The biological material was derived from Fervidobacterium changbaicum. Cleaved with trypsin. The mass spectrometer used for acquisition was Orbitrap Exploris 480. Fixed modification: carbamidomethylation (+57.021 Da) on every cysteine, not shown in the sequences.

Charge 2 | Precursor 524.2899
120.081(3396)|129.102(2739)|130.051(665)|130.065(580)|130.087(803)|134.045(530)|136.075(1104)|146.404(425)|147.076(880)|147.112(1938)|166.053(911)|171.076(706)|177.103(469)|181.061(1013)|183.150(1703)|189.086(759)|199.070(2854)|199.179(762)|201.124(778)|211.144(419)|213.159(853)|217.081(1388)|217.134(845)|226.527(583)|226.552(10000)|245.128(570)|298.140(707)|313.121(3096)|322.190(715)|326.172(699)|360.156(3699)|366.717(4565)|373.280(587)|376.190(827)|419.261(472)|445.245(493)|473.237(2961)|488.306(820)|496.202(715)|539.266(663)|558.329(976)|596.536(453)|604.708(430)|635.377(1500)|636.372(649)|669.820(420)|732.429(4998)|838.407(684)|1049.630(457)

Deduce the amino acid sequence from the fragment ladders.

Precursor m/z 524.2899 at 2+ works out to 1046.565 Da neutral mass.

y ions in order from the C-terminus, measured from water plus a proton (19.018):
y1 147.112: +128.094 = K
y3 373.280: +226.168 = tentatively L/I + L/I
y4 488.306: +115.026 = D
y5 635.377: +147.071 = F
y6 732.429: +97.052 = P
End of the y ladder to MH+: 315.14 = an unassigned stretch

Sequence with mass gaps: [gap 315.14]PFD[gap 226.168]K.

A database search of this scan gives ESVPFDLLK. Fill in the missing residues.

Gap 315.14 -> ESV (315.143)
Gap 226.168 -> LL (226.168)
The whole peptide comes to 1046.565 Da, against 1046.565 measured.

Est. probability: 99%
Peak identities:
147.112  y1
373.280  y3
488.306  y4
635.377  y5
732.429  y6
366.717  y6++
217.081  b2
129.102  y1-H2O
130.087  y1-NH3
199.070  b2-H2O
298.140  b3-H2O
189.086  a2
360.156  internal PFD
473.237  internal PFDL
120.081  F immonium